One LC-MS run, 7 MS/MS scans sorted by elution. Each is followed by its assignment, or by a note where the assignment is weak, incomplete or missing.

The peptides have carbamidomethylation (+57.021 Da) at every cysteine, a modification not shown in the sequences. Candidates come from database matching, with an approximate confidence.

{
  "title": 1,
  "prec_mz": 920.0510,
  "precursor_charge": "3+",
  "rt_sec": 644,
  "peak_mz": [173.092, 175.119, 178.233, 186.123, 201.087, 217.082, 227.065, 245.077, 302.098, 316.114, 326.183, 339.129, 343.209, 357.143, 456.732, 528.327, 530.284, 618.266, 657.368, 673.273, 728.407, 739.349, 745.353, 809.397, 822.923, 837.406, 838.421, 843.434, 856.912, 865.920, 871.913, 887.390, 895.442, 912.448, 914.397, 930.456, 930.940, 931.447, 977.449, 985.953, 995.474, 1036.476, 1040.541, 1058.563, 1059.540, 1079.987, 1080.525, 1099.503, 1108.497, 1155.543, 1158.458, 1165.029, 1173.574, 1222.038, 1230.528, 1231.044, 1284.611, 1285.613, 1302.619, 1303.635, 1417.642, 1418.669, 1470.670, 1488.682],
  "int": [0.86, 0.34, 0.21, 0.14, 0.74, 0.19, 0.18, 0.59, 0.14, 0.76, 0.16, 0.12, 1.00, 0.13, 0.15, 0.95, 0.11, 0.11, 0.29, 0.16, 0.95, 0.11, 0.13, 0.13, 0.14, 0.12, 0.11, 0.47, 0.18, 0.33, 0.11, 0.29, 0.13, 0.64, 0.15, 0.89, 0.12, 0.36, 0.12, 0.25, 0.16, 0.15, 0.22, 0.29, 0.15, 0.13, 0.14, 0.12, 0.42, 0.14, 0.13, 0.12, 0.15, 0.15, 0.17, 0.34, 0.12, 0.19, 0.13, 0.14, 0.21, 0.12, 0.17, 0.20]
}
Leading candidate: AEDEGST(+79.97)EEGGKADEDKSDAEGKPAR, probability 80% / AEDEGS(+79.97)TEEGGKADEDKSDAEGKPAR, probability 15%
Protein: Transcription elongation factor A protein-like 5 (Tceal5, Q8CCT4)
Residues: 18-43
Species: Mus musculus
Precursor neutral mass: 2757.131 Da
Assignments (top candidate):
173.092  a2
175.119  y1
186.123  internal GK
201.087  b2
217.082  internal ED-CO
227.065  internal ED-H2O
245.077  internal ED
302.098  internal DEG
316.114  b3
326.183  y3-NH3
343.209  y3
456.732  y9-H2O^2
528.327  y5
657.368  y6
728.407  y7
837.406  y16^2
843.434  y8
856.912  y17-H2O^2
865.920  y17^2
887.390  parent-H3PO4^3
912.448  y9-H2O
930.456  y9
985.953  y19-H2O^2
1036.476  y20-H3PO4^2
1040.541  y10-H2O
1058.563  y10
1079.987  y21-H3PO4^2
1108.497  y22-H3PO4^2
1173.574  y11
1230.528  y24-H3PO4^2
1284.611  y12-H2O
1285.613  y12-NH3
1302.619  y12
1417.642  y13
1470.670  y14-H2O
1488.682  y14

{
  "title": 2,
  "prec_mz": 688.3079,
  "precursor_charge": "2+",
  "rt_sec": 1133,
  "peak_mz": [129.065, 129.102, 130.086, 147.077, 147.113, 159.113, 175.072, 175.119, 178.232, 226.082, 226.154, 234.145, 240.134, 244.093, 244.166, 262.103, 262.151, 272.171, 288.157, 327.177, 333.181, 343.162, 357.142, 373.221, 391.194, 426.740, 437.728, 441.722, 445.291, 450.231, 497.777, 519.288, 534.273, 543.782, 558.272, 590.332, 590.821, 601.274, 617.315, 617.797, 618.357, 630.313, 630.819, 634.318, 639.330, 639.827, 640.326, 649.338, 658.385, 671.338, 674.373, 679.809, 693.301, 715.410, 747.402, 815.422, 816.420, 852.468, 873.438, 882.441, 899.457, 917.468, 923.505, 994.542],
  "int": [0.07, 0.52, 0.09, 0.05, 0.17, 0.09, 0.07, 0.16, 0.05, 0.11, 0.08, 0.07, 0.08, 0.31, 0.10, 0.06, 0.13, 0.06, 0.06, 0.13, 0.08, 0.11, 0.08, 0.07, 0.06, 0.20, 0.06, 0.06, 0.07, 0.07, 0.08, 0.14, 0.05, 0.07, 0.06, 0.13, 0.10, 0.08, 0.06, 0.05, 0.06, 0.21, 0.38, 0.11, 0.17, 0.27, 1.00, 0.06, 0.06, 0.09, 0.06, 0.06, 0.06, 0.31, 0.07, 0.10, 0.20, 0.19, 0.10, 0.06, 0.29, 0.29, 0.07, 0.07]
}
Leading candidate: SSSVTS(+79.97)IDKESR, probability 95%
Calculated mass: 1374.6028 Da
Protein: Syntaxin-binding protein 5 (Stxbp5, Q8K400)
Residues: 781-792
Species: Mus musculus
Precursor neutral mass: 1374.601 Da
Stretches of unproven order: V4-S6
Assignments:
147.077  a2
175.072  b2
175.119  y1
244.093  b3-H2O
262.103  b3
262.151  y2
288.157  internal SVT
343.162  b4-H2O
391.194  y3
519.288  y4
601.274  y10^2
634.318  y5
747.402  y6
816.420  y7-H3PO4
917.468  y8-H3PO4

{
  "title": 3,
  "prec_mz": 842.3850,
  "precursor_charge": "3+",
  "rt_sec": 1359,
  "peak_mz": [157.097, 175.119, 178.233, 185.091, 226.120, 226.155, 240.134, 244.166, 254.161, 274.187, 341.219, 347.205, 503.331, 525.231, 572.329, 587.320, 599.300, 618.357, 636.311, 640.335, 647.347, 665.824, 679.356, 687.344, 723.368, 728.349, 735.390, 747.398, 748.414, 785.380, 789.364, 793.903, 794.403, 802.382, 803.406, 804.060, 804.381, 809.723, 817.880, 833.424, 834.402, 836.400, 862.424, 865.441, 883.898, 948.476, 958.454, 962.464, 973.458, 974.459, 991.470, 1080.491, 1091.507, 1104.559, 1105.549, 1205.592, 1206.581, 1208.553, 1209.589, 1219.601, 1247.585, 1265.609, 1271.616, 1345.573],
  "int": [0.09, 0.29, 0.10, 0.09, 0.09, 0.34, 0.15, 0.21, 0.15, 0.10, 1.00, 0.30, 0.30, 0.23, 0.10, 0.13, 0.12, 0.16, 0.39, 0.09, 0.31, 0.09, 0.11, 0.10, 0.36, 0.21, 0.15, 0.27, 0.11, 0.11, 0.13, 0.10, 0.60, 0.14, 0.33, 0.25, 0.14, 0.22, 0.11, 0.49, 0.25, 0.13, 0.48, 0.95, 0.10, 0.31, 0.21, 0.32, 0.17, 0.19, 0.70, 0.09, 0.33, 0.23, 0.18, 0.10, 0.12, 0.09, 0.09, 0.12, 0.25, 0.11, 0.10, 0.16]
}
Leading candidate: RPQANS(+79.97)VESEQKEEWGKDTAR, probability 95%
Calculated mass: 2524.1344 Da
Protein: Serine/threonine-protein kinase MARK1 (Mark1, Q8VHJ5)
Residues: 439-459
Species: Mus musculus
Precursor neutral mass: 2524.133 Da
Stretches of unproven order: R1-P2, Q3-S9, E10-Q11, G16-D18, T19-A20
Assignments:
175.119  y1
254.161  b2
347.205  y3
525.231  b9^2
636.311  b6-H3PO4
647.347  y6
665.824  y11-NH3^2
735.390  b7-H3PO4
809.723  parent-H3PO4^3
833.424  y7
962.464  y8
1080.491  b10-H3PO4
1091.507  y9
1208.553  b11-H3PO4
1219.601  y10

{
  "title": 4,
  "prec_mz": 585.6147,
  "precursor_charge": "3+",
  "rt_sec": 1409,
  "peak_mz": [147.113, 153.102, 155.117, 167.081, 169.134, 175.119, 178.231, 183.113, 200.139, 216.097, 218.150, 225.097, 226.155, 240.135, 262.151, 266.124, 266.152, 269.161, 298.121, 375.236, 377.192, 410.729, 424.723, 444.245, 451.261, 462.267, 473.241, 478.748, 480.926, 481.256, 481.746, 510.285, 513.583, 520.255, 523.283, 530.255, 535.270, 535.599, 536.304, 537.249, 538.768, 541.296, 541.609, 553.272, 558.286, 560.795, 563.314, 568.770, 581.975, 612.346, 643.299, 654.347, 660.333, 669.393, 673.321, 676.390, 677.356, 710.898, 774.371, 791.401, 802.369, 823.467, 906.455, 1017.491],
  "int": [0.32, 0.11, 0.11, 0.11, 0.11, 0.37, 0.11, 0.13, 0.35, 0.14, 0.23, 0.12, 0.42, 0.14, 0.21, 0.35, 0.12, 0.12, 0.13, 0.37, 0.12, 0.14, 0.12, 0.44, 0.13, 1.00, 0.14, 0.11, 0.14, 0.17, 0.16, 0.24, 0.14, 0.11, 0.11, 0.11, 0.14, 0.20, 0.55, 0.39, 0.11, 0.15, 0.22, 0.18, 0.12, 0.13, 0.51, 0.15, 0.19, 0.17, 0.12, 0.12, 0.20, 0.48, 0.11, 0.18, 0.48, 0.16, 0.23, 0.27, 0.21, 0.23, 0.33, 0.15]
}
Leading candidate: KLMHS(+79.97)SSLNNTSISR, probability 35% / KLMHSSS(+79.97)LNNTSISR, probability 30% / KLMHSS(+79.97)SLNNTSISR, probability 30%
Protein: Phosphodiesterase (Pde4b, B1AWC9)
Residues: 313-327
Species: Mus musculus
Precursor neutral mass: 1753.822 Da
Assignments (top candidate):
175.119  y1
262.151  y2
375.236  y3
377.192  b7-H3PO4^2
462.267  y4
510.285  b4
563.314  y5
660.333  y6-NH3
677.356  y6
774.371  y7-NH3
791.401  y7

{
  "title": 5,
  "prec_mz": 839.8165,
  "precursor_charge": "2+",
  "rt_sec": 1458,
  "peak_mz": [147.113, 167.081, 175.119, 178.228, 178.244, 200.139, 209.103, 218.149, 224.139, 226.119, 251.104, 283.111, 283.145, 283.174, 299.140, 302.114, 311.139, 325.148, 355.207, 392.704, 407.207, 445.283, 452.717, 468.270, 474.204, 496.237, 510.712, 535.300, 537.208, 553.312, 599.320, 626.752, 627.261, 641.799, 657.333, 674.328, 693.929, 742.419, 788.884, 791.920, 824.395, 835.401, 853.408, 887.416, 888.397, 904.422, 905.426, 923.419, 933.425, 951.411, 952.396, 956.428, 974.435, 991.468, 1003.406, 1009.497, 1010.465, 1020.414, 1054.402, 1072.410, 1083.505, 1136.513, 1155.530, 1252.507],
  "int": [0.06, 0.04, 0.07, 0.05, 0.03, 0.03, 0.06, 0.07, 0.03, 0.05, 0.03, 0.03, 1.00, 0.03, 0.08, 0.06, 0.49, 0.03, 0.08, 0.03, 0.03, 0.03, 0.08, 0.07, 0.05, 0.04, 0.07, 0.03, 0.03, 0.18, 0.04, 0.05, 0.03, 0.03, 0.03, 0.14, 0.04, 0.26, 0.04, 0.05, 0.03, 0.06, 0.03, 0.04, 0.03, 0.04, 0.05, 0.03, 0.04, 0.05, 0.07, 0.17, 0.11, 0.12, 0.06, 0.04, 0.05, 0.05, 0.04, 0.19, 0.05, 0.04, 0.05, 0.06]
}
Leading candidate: FYYSS(+79.97)GSSS(+79.97)PTHAK, probability 65% / FYYSS(+79.97)GS(+79.97)SSPTHAK, probability 10% / FYYSSGS(+79.97)SS(+79.97)PTHAK, probability 10% / FYYSS(+79.97)GSS(+79.97)SPTHAK, probability 5%
Protein: Claudin-11 (Cldn11, Q60771)
Residues: 190-203
Species: Mus musculus
Precursor neutral mass: 1677.618 Da
Assignments (top candidate):
147.113  y1
200.139  y2-H2O
209.103  internal HA
218.149  y2
251.104  internal YS
283.145  a2
311.139  b2
355.207  y3
407.207  internal PTHA
474.204  b3
510.712  y10-H3PO4^2
535.300  y5-H2O
553.312  y5
853.408  y9-H3PO4
951.411  y9
1020.414  y10-H3PO4

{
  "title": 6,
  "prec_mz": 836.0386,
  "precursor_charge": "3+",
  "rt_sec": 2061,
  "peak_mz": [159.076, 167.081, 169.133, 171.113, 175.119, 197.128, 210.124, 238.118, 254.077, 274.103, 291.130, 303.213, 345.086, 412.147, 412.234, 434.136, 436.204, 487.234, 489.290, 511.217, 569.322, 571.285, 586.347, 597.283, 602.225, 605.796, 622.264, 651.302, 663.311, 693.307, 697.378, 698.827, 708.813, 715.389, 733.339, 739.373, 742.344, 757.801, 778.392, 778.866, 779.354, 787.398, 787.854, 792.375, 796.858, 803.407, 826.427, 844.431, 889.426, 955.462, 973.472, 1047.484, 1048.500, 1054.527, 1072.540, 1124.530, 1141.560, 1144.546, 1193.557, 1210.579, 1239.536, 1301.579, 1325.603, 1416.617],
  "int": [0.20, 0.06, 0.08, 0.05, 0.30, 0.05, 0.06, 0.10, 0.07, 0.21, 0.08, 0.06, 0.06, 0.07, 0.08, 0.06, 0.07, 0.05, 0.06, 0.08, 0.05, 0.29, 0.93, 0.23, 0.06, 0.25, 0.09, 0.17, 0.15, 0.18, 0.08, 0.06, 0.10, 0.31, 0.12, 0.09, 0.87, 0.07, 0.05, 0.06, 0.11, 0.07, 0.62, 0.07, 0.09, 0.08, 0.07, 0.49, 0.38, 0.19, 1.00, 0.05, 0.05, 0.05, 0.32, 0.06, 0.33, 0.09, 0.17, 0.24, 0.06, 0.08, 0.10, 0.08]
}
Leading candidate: GLEDAPS(+79.97)PSKGGDAPSAPVAADDSSK, probability 70% / GLEDAPSPS(+79.97)KGGDAPSAPVAADDSSK, probability 15%
Protein: Testis-specific Y-encoded-like protein 4 (Tspyl4, Q8VD63)
Residues: 81-106
Species: Mus musculus
Precursor neutral mass: 2505.094 Da
Assignments (top candidate):
171.113  b2
436.204  y4
597.283  b13-H3PO4^2
622.264  y6
693.307  y7
792.375  y8
889.426  y9
1047.484  y11
1144.546  y12
1193.557  b13-H3PO4

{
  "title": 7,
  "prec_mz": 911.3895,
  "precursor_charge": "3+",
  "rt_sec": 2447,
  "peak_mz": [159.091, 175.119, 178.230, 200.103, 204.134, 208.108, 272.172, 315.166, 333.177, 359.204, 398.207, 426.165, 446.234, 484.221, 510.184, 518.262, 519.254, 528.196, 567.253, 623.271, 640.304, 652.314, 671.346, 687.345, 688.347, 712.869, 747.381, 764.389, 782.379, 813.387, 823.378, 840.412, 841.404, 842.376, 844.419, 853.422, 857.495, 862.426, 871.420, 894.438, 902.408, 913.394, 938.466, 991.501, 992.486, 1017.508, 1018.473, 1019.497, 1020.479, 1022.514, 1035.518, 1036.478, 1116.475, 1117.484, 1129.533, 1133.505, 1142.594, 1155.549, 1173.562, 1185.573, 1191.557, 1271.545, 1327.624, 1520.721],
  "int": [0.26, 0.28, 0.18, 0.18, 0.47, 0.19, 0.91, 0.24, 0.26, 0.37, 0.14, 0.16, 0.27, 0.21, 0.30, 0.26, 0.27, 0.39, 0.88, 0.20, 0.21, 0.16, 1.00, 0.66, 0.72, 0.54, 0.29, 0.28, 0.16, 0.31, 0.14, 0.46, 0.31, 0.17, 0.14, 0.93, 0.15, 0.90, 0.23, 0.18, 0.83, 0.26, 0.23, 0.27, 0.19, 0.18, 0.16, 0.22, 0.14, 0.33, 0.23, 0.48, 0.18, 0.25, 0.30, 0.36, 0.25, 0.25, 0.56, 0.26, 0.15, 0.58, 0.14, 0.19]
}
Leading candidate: QAEDTISNASSQLSS(+79.97)PPTS(+79.97)PQSSPR, probability 50% / QAEDTISNASSQLS(+79.97)SPPTS(+79.97)PQSSPR, probability 15% / QAEDTISNASSQLSS(+79.97)PPT(+79.97)SPQSSPR, probability 10% / QAEDTISNASS(+79.97)QLSSPPTS(+79.97)PQSSPR, probability 5%
Precursor neutral mass: 2731.147 Da
Assignments (top candidate):
175.119  y1
200.103  b2
272.172  y2
315.166  internal ISN
359.204  y3
426.165  b4-H2O
446.234  y4
518.262  y10-H3PO4^2
528.196  b5-NH3
567.253  y10^2
671.346  y6
913.394  b9-NH3
938.466  y9-H3PO4
1035.518  y10-H3PO4
1116.475  y10-NH3
1133.505  y10
1327.624  b13-H2O

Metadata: The sample was obtained from Mus musculus. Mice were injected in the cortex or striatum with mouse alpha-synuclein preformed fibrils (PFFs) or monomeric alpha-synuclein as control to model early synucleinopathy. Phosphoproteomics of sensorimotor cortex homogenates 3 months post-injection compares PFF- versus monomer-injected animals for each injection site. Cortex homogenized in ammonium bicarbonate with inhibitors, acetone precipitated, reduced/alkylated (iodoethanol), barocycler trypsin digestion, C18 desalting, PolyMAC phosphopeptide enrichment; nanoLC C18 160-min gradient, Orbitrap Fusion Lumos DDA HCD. Recorded for this sample: strain: C57; material: sensorimotor cortex homogenate; treatment: monomeric alpha-synuclein (control); time: 3 months post-injection; extract: phosphopeptide enrichment (PolyMAC). Enzyme: trypsin. Run on Orbitrap Fusion Lumos, fragmented with HCD.